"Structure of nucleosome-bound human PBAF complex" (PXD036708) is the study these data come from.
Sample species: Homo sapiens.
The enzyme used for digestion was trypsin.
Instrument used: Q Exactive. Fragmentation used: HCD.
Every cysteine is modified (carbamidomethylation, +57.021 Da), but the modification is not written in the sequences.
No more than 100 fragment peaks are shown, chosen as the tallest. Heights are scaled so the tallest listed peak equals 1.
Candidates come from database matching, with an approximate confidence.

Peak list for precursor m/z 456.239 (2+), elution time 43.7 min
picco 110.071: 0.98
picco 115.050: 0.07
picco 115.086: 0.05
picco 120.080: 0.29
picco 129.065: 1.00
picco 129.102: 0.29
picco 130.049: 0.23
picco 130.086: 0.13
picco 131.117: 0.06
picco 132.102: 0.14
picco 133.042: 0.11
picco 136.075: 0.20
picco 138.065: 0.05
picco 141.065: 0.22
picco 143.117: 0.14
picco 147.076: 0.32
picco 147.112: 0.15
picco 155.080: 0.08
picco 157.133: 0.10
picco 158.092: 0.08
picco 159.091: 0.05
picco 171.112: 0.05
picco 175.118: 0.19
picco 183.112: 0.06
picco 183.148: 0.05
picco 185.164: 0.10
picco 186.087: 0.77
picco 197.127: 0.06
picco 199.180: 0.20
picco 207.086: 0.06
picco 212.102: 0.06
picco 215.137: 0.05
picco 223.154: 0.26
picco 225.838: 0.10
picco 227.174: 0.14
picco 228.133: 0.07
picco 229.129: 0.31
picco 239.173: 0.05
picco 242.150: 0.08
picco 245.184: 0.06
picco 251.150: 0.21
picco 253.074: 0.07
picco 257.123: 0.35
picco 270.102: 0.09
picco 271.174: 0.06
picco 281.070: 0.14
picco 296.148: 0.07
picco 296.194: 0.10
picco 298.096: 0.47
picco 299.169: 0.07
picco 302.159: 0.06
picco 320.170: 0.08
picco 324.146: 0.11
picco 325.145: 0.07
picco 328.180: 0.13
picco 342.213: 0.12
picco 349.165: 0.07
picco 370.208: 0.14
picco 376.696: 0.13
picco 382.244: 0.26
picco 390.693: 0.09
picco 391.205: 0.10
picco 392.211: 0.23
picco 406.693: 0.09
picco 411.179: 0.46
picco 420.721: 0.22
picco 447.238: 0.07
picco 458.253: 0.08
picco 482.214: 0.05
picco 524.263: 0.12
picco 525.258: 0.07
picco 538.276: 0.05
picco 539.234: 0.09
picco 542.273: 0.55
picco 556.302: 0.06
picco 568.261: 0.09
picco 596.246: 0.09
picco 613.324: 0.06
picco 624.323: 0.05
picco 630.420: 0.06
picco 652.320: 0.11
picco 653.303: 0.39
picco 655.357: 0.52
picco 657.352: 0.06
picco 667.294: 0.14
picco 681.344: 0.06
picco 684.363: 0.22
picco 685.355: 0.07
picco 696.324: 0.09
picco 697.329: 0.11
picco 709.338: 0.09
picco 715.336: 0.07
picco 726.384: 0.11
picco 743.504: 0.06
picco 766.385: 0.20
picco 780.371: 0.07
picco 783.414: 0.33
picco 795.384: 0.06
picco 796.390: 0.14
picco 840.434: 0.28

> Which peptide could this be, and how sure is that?
AGGALCHIL
Certainty: 99%

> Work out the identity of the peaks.
110.071 (immonium H), 115.050 (internal GG), 129.065 (b2), 132.102 (y1), 133.042 (immonium C(cam)), 158.092 (a3), 186.087 (b3), 223.154 (internal HI-CO), 227.174 (y2-H2O), 229.129 (a4), 242.150 (internal GAL), 245.184 (y2), 251.150 (internal HI), 257.123 (b4), 270.102 (internal CH-CO), 298.096 (internal CH), 299.169 (internal GGAL), 325.145 (b7-H2O^2), 328.180 (y5^2), 342.213 (a5), 370.208 (b5), 382.244 (y3), 390.693 (b8^2), 392.211 (y7^2), 411.179 (internal LCH), 420.721 (y8^2), 447.238 (parent-H2O^2), 482.214 (internal ALCH), 524.263 (y4-H2O), 542.273 (y4), 655.357 (y5), 667.294 (b7), 780.371 (b8), 783.414 (y7), 840.434 (y8)

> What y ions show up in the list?
y1, y2, y3, y4, y5, y7 and y8.

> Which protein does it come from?
SWI/SNF complex subunit SMARCC1 (SMARCC1, Q92922), residues 114 to 122.

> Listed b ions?
b2, b3, b4, b5, b7 and b8.

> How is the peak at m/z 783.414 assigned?
m/z 783.414 = y7; the last 7 residues (GALCHIL), charge 1+.